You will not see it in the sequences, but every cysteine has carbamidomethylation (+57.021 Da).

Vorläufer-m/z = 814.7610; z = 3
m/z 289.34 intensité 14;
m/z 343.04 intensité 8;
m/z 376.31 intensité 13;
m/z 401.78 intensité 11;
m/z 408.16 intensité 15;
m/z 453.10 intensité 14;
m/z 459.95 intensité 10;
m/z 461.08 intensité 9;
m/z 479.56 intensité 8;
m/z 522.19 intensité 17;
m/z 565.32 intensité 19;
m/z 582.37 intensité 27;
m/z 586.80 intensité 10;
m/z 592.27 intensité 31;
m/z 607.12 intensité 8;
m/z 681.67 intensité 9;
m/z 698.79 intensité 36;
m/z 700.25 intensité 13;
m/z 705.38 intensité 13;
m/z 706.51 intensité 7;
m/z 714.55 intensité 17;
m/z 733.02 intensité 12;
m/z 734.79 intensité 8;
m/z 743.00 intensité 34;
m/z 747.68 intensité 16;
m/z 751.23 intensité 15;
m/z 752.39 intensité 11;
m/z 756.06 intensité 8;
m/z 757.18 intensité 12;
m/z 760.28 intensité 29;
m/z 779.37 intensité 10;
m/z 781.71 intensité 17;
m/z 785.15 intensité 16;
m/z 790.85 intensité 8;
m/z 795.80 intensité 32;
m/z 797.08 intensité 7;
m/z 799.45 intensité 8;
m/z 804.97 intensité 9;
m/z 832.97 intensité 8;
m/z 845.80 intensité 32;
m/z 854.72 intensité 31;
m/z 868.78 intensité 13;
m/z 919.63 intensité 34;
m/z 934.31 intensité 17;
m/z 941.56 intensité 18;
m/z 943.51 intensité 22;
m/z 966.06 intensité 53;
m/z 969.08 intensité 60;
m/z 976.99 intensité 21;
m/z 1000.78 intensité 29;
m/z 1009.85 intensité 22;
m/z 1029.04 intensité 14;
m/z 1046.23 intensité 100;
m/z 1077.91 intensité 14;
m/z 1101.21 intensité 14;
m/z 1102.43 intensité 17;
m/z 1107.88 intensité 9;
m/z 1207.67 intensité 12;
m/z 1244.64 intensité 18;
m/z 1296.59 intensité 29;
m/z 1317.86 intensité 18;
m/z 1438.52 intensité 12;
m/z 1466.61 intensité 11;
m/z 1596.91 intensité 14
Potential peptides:
  QLLANYEDVPNNLIGAIVESNR | highly likely, 90%
Modified residues: none
Elemental formula: C106H172N30O36
Theoretical neutral mass: 2441.2551 Da
Taxon: Trichococcus patagoniensis
Peak annotations:
* 1046.23 = b9
* 698.79 = y13²⁺
* 743.00 = b13²⁺
* 854.72 = b16-H2O²⁺
* 941.56 = y9-NH3
* 408.16 = b4-H2O
* 1077.91 = b20²⁺
* 1101.21 = y20²⁺
* 289.34 = y2
* 376.31 = y3
* 799.45 = b14²⁺
* 479.56 = y9²⁺
* 797.08 = y15-H2O²⁺

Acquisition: In terms of species, the sample is from Trichococcus patagoniensis. Enzyme: trypsin. How were the spectra acquired? On LTQ Orbitrap, using CID. Fragment m/z values are accurate only to about 0.5.